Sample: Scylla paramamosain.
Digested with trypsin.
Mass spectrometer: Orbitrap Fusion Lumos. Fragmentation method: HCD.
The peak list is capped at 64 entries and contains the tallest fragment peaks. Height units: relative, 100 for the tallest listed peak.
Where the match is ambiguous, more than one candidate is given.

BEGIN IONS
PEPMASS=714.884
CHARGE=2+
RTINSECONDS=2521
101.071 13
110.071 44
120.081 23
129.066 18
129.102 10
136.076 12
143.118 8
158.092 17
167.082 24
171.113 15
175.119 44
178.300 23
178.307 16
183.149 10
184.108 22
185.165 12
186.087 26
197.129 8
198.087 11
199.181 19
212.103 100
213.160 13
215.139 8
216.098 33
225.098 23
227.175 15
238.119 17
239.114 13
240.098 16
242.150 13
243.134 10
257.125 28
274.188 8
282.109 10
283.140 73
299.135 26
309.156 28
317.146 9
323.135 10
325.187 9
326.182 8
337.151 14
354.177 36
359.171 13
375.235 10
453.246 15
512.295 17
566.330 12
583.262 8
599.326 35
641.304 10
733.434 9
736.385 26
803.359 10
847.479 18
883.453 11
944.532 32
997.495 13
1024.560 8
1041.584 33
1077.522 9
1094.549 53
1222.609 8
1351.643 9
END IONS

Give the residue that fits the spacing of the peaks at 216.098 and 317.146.
The two peaks differ by 101.048; this matches threonine (T), residue mass 101.048.

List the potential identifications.
TNTAPPNGFQILR
ID confidence: secure, 99%

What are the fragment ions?
- 101.071: Imm-Q
- 120.081: Imm-F
- 158.092: y1-NH3
- 175.119: y1
- 198.087: b2-H2O
- 216.098: b2
- 299.135: b3-H2O
- 309.156: PPN internal
- 317.146: b3
- 641.304: PPNGFQ internal
- 733.434: y6
- 847.479: y7
- 944.532: y8
- 1024.560: y9-NH3
- 1041.584: y9
Likely co-fragmented peptide: IPNAAVLLEQPNFHSHTVR (3+), giving y2 274.188, b3 325.187, y3 375.235, y4 512.295, b6 566.330, y5 599.326, y6 736.385, y7 883.453, y8 997.495, y9 1094.549, y10 1222.609, y11 1351.643